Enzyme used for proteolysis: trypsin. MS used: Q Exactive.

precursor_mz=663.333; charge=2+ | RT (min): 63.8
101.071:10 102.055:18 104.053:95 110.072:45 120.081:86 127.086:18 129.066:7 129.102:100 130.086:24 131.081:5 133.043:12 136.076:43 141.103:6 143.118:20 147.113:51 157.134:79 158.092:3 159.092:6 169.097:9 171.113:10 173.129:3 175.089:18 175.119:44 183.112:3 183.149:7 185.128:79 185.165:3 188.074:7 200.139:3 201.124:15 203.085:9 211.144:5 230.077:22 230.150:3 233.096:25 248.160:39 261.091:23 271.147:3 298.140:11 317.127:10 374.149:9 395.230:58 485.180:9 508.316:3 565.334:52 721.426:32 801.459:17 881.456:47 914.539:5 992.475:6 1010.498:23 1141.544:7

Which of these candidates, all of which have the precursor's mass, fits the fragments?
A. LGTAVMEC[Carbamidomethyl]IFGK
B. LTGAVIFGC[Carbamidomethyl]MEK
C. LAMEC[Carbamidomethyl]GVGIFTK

Candidate C, LAMEC[Carbamidomethyl]GVGIFTK. Matched b and y ions by option: 2 for A, 1 for B and 10 for C.

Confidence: 0.99
Annotated peaks: immonium E = 102.055, immonium M = 104.053, immonium F = 120.081, y1-H2O = 129.102, y1-NH3 = 130.086, immonium C(cam) = 133.043, internal GI-CO = 143.118, y1 = 147.113, a2 = 157.134, internal GI = 171.113, internal AM-CO = 175.089, b2 = 185.128, internal AM = 203.085, y2-H2O = 230.150, internal ME-CO = 233.096, y2 = 248.160, internal ME = 261.091, internal C[Carbamidomethyl]GV = 317.127, internal C[Carbamidomethyl]GVG = 374.149, y3 = 395.230, y4 = 508.316, y5 = 565.334, y7 = 721.426, y8 = 881.456, y9 = 1010.498, y10 = 1141.544